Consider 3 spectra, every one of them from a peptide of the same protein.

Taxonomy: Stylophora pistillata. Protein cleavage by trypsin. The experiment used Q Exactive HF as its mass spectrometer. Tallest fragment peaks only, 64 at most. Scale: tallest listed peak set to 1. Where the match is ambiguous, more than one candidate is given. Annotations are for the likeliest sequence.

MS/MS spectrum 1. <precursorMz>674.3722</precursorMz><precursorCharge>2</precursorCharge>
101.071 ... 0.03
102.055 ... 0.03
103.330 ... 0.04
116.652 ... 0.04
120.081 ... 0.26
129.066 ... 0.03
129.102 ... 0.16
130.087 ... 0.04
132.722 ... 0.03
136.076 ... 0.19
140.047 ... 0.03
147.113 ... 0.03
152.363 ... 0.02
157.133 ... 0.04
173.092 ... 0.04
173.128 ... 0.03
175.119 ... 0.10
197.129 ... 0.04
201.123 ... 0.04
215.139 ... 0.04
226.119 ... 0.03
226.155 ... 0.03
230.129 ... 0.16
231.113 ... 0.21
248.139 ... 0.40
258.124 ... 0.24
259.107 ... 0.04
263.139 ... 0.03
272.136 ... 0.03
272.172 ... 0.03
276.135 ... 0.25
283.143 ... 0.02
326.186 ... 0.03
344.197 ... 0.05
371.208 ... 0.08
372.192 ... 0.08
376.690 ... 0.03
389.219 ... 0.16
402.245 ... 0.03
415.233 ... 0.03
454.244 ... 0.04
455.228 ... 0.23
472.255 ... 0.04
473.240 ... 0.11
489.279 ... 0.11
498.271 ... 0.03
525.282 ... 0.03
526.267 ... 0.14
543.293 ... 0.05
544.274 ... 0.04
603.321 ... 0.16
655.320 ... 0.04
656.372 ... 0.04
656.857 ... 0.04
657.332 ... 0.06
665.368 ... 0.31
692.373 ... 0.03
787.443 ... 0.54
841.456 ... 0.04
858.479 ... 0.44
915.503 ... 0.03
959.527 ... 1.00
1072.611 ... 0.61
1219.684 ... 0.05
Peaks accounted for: y1 +R (175.119) | y3 +LN (402.245) | y4 +S (489.279) | y5 +N (603.321) | y7 +LA (787.443) | y8 +A (858.479) | y9 +T (959.527) | y10 +I (1072.611) | y11 +F (1219.684) | b2 +QF (276.135) | b3 +I (389.219) | y2-NH3 (272.136) | y6-NH3 (657.332) | b2-H2O (258.124) | b2-NH3 (259.107) | b3-H2O (371.208) | b3-NH3 (372.192) | b4-H2O (472.255) | b4-NH3 (473.240) | b5-H2O (543.293) | b5-NH3 (544.274) | b6-H2O (656.372) | b8-H2O (841.456) | a1 (101.071) | a2 (248.139) | prec-H2O++ (665.368) | int TA (173.092) | int SL-CO (173.128) | int IT-H2O (197.129) | int SL (201.123) | int IT (215.139) | immonium F (120.081)
Proposed sequence: QFITALANSLNR - 0.99

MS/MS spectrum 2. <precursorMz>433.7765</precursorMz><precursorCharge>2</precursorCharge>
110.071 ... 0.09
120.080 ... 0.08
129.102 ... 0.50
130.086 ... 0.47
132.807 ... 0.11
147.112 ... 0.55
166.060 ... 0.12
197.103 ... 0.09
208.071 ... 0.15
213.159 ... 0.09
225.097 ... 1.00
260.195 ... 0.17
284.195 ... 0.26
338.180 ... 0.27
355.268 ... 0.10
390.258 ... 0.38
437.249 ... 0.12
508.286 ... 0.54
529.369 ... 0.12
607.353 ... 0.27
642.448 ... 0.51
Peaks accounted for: y1 +K (147.112) | y2 +I (260.195) | y5 +VAV (529.369) | y6 +L (642.448) | y7++ +H (390.258) | b2 +SH (225.097) | b3 +L (338.180) | b4 +V (437.249) | b5 +A (508.286) | b6 +V (607.353) | y1-H2O (129.102) | y1-NH3 (130.086) | a2 (197.103) | int LV (213.159) | int LVA (284.195) | immonium H (110.071)
Proposed sequence: SHLVAVIK - 0.99

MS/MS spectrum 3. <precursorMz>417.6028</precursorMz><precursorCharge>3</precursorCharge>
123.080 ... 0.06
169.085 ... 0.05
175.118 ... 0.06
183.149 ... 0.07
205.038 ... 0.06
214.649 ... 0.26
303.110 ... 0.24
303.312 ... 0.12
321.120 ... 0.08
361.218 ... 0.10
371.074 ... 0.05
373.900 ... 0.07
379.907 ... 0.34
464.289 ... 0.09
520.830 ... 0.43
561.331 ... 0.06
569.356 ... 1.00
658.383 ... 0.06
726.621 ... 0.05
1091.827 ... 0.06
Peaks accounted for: y1 +R (175.118) | y3 +SV (361.218) | y5 +SL (561.331) | y6 +P (658.383) | y8++ +RL (464.289) | y9++ +I (520.830) | y10++ +P (569.356) | y10+++ (379.907) | a2 (183.149)
Proposed sequence: LPIRLPSLSVR - 0.99

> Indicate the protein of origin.
Polycystic kidney disease protein 1-like 1 (PKD1L1, A0A2B4SPA5).